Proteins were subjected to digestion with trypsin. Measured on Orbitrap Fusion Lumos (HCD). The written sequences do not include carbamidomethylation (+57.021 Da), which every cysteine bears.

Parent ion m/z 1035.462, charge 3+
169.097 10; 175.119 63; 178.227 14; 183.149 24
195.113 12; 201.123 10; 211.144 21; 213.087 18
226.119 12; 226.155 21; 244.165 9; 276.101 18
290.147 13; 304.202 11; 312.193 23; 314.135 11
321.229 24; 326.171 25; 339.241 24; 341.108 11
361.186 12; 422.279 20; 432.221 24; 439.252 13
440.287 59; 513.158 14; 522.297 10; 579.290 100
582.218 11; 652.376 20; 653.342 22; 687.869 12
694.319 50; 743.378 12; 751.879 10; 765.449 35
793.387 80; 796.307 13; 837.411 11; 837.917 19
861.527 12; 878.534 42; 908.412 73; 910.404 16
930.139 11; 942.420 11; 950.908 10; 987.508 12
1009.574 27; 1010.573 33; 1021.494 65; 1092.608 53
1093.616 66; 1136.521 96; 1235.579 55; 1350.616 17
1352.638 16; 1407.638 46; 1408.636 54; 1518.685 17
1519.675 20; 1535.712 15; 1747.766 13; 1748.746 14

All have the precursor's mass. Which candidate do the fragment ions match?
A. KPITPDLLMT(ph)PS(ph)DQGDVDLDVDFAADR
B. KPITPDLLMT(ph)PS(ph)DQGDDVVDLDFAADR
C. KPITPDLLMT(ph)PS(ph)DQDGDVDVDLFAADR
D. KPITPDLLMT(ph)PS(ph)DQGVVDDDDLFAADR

The peptide is KPITPDLLMT(ph)PS(ph)DQGDVDLDVDFAADR (A).

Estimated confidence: confident
Fragment matches:
175.119  y_1
183.149  internal PI-CO
211.144  internal PI
213.087  internal PD
226.155  b_2
290.147  y_2
312.193  internal PIT
314.135  internal TPD
321.229  b_3-H2O
326.171  internal PDL
339.241  b_3
361.186  y_3
422.279  b_4-H2O
432.221  y_4
439.252  internal PDLL
440.287  b_4
579.290  y_5
652.376  b_6
694.319  y_6
765.449  b_7
793.387  y_7
878.534  b_8
908.412  y_8
1009.574  b_9
1010.573  b_9 M+1
1021.494  y_9
1092.608  b_10-H3PO4
1093.616  b_10-H3PO4 M+1
1136.521  y_10
1235.579  y_11
1350.616  y_12
1407.638  y_13
1408.636  y_13 M+1
1518.685  y_14-NH3
1519.675  y_14-NH3 M+1
1535.712  y_14